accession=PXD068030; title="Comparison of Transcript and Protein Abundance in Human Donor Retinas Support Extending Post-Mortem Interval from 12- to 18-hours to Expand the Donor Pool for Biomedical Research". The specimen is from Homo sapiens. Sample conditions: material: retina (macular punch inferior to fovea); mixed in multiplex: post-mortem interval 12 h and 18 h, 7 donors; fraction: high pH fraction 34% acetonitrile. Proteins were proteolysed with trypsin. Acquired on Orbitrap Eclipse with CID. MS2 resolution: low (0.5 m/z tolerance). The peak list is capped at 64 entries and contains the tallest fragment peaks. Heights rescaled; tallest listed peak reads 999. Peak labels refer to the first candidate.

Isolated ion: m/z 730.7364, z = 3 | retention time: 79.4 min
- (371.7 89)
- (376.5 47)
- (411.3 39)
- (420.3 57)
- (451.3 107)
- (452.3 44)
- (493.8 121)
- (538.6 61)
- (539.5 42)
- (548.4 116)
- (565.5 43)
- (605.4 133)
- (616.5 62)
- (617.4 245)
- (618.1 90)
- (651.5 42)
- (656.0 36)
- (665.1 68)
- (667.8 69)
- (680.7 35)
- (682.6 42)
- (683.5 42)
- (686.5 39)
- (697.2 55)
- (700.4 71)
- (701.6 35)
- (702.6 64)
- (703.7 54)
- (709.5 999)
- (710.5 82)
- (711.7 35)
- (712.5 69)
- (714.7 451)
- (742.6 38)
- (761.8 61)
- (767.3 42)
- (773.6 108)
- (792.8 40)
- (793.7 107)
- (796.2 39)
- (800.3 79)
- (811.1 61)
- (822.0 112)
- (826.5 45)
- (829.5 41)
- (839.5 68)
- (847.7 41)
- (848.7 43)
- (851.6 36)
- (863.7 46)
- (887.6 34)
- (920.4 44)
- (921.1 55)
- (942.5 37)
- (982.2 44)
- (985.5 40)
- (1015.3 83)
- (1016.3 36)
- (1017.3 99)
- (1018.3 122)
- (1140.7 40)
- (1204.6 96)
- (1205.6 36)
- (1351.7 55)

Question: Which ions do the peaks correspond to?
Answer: y(1) +K(+304.21) 451.3 | y(2) +P 548.4 | y(3) +G 605.4 | y(4) +H 742.6 | y(4)++ 371.7 | y(5) +P 839.5 | y(5)++ 420.3 | y(6)++ +F 493.8 | b(4) 829.5 | b(5) +L 942.5 | b(7) +FD 1204.6 | b(8) +F 1351.7 | b(10)++ +PH 793.7 | b(11)++ +G 822.0 | y(1) isotope 452.3 | b(7) isotope 1205.6

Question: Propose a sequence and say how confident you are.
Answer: (+304.21)-IM(+15.99)TYLFDFPHGPK(+304.21) - high

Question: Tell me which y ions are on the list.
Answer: y1, y2, y3, y4, y5 and y6.